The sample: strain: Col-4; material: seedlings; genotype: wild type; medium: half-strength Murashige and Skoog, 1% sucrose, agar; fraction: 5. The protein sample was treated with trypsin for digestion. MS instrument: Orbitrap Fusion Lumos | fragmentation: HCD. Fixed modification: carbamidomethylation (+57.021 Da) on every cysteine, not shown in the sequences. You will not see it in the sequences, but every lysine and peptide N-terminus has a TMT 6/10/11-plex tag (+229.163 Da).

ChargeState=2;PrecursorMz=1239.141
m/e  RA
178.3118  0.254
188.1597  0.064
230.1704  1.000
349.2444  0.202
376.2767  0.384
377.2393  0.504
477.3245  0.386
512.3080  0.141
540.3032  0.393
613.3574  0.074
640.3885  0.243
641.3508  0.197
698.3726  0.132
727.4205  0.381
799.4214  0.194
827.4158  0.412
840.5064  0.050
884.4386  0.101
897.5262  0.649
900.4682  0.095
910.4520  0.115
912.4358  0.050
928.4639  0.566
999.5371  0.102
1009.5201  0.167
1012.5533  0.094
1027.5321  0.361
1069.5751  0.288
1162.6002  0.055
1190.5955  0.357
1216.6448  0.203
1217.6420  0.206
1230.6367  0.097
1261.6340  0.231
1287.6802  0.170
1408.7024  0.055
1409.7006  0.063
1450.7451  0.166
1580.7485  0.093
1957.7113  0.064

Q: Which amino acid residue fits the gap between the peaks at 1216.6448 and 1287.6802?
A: Measured gap 71.0354 versus residue mass 71.0371: a match to alanine (A).

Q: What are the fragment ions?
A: y1+ (376.2767), y2+ (477.3245), y3+ (640.3885), y4+ (727.4205), y5+ (840.5064), y6+ (897.5262), y7+ (1012.5533), y8+ (1069.5751), y9+ (1216.6448), y10+ (1287.6802), y11+ (1450.7451), b1+ (377.2393), b2+ (540.3032), b3+ (641.3508), b4+ (698.3726), b5+ (827.4158), b6+ (928.4639), b7+ (1027.5321), b8+ (1190.5955), b9+ (1261.6340), b10+ (1408.7024), b12+ (1580.7485), b6-H2O+ (910.4520), b7-H2O+ (1009.5201), a1+ (349.2444), a2+ (512.3080), a3+ (613.3574), a5+ (799.4214), a6+ (900.4682), a7+ (999.5371), a8+ (1162.6002), intact tag (230.1704), y9+ isotope (1217.6420), b10+ isotope (1409.7006)

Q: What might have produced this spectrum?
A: FYTGETVYAFGDGLSYTK
P(correct): 99%